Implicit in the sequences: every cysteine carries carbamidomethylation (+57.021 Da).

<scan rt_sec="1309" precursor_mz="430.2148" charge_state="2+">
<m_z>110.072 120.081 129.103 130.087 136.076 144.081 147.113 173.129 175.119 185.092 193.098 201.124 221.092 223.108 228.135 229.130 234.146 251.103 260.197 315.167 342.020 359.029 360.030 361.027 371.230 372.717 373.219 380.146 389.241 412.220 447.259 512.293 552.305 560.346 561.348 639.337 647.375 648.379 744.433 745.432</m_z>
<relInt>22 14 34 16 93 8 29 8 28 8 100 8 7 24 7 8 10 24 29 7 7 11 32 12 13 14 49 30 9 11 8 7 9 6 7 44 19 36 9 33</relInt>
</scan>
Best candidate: GYSYELK
Assignment confidence: firm
Modified residues: none; Formula: C40H58N8O13; Mass error: +3.2 ppm; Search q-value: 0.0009; Source protein: Guanine nucleotide exchange factor VAV2 (VAV2, P52735); Taxon: Homo sapiens
Fragment annotation: 147.113 (y1) | 260.197 (y2) | 389.241 (y3) | 552.305 (y4) | 639.337 (y5) | 221.092 (b2) | 129.103 (y1-18) | 130.087 (y1-17) | 371.230 (y3-18) | 193.098 (a2) | 223.108 (int YS-28) | 251.103 (int YS) | 380.146 (int SYE) | 136.076 (imm(Y))

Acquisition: Sampled organism(s): Homo sapiens. Digestion protease: trypsin. The peptide ions were fragmented by HCD; the mass spectrometer was Orbitrap Fusion Lumos.